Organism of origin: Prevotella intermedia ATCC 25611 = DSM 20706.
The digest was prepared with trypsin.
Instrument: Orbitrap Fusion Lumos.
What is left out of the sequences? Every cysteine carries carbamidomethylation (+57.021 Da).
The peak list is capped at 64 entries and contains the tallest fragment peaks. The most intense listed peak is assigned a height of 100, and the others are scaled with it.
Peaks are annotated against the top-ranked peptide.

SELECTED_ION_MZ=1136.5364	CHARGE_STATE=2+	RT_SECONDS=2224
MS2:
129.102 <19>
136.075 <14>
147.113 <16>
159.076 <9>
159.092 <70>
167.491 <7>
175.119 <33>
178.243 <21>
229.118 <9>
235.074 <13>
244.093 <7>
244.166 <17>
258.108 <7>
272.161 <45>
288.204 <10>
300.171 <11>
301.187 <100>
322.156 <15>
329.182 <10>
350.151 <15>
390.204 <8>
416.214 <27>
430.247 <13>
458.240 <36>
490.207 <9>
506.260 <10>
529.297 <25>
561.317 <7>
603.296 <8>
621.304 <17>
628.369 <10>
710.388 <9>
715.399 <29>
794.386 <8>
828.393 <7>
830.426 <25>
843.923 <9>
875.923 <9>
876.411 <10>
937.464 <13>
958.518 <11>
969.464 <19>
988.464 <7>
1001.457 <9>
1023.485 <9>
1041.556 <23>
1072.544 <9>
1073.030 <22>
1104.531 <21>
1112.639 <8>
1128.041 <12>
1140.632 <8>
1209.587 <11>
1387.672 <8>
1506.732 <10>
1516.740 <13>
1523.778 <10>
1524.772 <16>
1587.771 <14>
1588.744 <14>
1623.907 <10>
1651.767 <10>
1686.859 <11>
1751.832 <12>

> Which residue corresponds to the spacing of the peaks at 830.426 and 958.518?
A difference of 128.092 is observed; it matches lysine (K), residue mass 128.095.

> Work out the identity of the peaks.
y1 (147.113) | y2 (244.166) | y3 (301.187) | y4 (416.214) | y5 (529.297) | y6 (628.369) | y7 (715.399) | y8 (830.426) | y9 (958.518) | y15 (1651.767) | b2 (159.076) | b3 (272.161) | b4 (458.240) | b5 (621.304) | y1-H2O (129.102) | y10-CH4SO (1041.556) | y11-CH4SO (1140.632) | y14-CH4SO (1516.740) | y15-CH4SO (1587.771) | b5-H2O (603.296) | a4 (430.247) | prec-CH4SO++ (1104.531) | int ID (229.118) | int IW (300.171) | int WY-CO (322.156) | int WY (350.151) | immonium Y (136.075) | immonium W (159.092)

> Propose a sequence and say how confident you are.
SAIWYANDM[Oxidation]VM[Oxidation]KDSVIDGPK
Estimated confidence: high, 99%

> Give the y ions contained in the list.
y1, y2, y3, y4, y5, y6, y7, y8, y9 and y15.